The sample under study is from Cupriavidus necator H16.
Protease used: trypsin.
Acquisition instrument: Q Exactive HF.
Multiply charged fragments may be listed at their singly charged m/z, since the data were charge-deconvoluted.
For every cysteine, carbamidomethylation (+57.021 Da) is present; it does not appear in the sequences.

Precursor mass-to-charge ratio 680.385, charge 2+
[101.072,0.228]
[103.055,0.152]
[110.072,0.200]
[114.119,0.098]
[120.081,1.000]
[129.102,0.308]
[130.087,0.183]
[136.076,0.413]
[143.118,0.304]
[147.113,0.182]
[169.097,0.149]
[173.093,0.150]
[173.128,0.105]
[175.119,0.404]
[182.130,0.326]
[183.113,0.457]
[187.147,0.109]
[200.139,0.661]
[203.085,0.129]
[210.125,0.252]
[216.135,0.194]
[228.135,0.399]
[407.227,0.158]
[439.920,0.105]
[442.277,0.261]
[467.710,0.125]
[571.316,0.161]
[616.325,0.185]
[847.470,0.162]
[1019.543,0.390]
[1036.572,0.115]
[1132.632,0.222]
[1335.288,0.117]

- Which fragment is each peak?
  101.072: a1
136.076: imm. Y
173.093: internal TA
175.119: y1
200.139: a2
210.125: b2-H2O
228.135: b2
442.277: y4
571.316: y5
847.470: y7
1019.543: y9
1132.632: y10

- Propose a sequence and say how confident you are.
  QVITAYLEPGLR
Posterior probability: 99%

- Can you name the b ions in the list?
  b2.

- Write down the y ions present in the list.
  y1, y4, y5, y7, y9 and y10.